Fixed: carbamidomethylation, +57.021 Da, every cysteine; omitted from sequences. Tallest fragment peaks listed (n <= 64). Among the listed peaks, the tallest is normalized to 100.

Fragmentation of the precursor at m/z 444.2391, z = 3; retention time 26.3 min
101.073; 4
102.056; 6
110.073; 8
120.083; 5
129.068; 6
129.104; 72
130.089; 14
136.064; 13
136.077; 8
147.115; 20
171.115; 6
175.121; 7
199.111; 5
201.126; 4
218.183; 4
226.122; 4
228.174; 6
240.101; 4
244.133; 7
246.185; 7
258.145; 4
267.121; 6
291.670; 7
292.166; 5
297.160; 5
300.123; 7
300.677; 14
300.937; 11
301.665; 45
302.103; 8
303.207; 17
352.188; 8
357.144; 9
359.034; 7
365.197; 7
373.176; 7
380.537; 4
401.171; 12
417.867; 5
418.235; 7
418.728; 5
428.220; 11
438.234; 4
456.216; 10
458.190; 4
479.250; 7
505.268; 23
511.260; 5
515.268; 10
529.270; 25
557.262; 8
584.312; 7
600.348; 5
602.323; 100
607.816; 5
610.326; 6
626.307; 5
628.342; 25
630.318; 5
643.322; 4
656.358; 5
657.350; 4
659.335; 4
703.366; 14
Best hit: VKDEGVTPSDGVK
P(correct): 0.99
Not ruled out: n/a
Mods: none; Chemical formula: C56H95N15O22; Theoretical neutral mass: 1329.6776 Da; Mass error: +13.4 ppm; Bonds covered: 9 of 12; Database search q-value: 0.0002; Observed mass: 1329.695 Da; Order not shown by the fragments: V1-K2, D3-G5
Annotation: 147.115 -> y1+ +K, 246.185 -> y2+ +V, 303.207 -> y3+ +G, 418.235 -> y4+ +D, 505.268 -> y5+ +S, 602.323 -> y6+ +P, 301.665 -> y6++, 703.366 -> y7+ +T, 352.188 -> y7++, 228.174 -> b2+ +VK, 529.270 -> b5+ +DEG, 628.342 -> b6+ +V, 365.197 -> b7++ +T, 129.104 -> y1-H2O+, 130.089 -> y1-NH3+, 244.133 -> y5-H2O++, 584.312 -> y6-H2O+, 511.260 -> b5-H2O+, 610.326 -> b6-H2O+, 438.234 -> parent-H2O+++, 171.115 -> TP-CO internal, 199.111 -> TP internal, 201.126 -> VT internal, 300.123 -> PSD internal, 302.103 -> DEG internal, 357.144 -> PSDG internal, 373.176 -> KDE internal, 401.171 -> DEGV internal, 456.216 -> PSDGV internal, 102.056 -> immonium E

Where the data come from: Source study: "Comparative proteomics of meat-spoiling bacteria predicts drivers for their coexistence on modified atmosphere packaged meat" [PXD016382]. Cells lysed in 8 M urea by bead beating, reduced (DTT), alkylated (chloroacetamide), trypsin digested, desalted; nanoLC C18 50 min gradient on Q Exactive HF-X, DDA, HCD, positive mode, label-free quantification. Experimental condition: material: bacterial cells; medium: meat simulation medium; time: exponential growth phase. Proteins were cut into peptides with trypsin. Instrument and fragmentation method: Q Exactive HF-X, HCD.